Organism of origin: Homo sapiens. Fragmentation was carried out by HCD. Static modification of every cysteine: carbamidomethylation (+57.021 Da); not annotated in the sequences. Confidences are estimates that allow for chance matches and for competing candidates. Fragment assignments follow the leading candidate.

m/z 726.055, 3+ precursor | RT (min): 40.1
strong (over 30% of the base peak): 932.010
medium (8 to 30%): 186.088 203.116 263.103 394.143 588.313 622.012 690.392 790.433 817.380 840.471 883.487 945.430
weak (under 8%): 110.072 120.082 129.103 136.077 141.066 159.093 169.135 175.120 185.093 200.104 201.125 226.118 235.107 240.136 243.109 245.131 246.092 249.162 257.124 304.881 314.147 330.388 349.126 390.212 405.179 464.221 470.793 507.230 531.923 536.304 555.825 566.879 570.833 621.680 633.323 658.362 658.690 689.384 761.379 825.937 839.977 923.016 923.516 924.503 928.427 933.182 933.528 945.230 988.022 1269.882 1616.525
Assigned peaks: [(175.12, "y1 +R"), (689.38, "y6"), (790.43, "y7 +T"), (570.83, "y10^2 +PRP"), (690.39, "y13^2 +PAA"), (839.98, "y16^2 +VEA"), (883.49, "y17^2 +S"), (932.01, "y18^2 +P"), (186.09, "b3 +GGA"), (314.15, "b4 +Q"), (923.02, "y18-H2O^2"), (923.52, "y18-NH3^2"), (185.09, "int. PS"), (200.10, "int. AQ"), (226.12, "int. QP"), (240.14, "int. APA"), (257.12, "int. GAQ"), (840.47, "y16^2 13C")]
Putative peptide: GGAQPSVEAPAAPRPTATQLTR
Confidence: 0.90
Not ruled out: n/a
Modified residues: none | Calculated mass: 2175.1396 Da | Source protein: Mitochondrial glutamate carrier 1 (SLC25A22, Q9H936) | Residues whose order the peaks leave open: G1-A3, V7-A9, P10-A12, P13-P15, A17-T21